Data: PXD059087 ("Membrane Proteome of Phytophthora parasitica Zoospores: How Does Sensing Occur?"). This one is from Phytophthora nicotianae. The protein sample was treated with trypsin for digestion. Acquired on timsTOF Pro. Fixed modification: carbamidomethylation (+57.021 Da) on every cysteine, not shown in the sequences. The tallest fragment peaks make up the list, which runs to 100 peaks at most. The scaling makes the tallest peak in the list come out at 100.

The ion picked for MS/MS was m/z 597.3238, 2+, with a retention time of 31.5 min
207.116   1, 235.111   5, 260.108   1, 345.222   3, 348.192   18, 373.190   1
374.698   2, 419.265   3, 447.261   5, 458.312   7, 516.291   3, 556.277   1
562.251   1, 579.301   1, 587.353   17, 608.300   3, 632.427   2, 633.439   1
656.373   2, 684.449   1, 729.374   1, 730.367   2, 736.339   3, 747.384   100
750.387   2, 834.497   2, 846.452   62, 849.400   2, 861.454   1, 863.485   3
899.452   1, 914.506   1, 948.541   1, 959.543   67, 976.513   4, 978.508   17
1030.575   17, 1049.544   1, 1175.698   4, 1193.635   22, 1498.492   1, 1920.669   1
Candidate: YALVCELGLR
Assignment confidence: high, 99%
Competing matches: none in contention
Mods: only the fixed ones; Formula: C53H88N14O15S; Mass error: +4.7 ppm; Matched intensity: 85%; Bond coverage: 7 of 9; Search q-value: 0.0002; Precursor neutral mass: 1192.633 Da; Residues the ladder does not order: G8-R10
Peak labels: a(2) at 207.12 | b(2) at 235.11 | int(VC) at 260.11 | y(3) at 345.22 | b(3) at 348.19 | int(LVC) at 373.19 | a(4) at 419.27 | b(4) at 447.26 | y(4) at 458.31 | y(5) at 587.35 | y(6)-H2O at 729.37 | y(6)-NH3 at 730.37 | b(6) at 736.34 | y(6) at 747.38 | y(7) at 846.45 | y(8) at 959.54 | y(9) at 1030.58 | p at 1193.64